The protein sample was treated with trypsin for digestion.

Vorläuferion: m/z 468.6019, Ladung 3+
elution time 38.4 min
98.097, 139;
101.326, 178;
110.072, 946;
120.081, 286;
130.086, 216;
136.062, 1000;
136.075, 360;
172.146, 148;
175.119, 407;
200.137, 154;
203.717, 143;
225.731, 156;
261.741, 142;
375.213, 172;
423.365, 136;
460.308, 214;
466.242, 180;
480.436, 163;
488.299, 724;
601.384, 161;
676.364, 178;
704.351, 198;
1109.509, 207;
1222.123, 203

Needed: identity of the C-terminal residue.
Arginine (R).

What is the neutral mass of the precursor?
Using (m/z − 1.00728) × 3, the mass is 1402.784 Da.

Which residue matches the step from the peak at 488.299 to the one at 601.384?
The separation is 113.085, consistent with leucine or isoleucine (L/I) at residue mass 113.084.

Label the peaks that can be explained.
110.072  imm. H
120.081  imm. F
136.075  imm. Y
175.119  y1
375.213  b3
466.242  y3
488.299  b4
601.384  b5
704.351  y5

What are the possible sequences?
RAFIIVTHYQR
Reliability: 0.99
Not ruled out: none found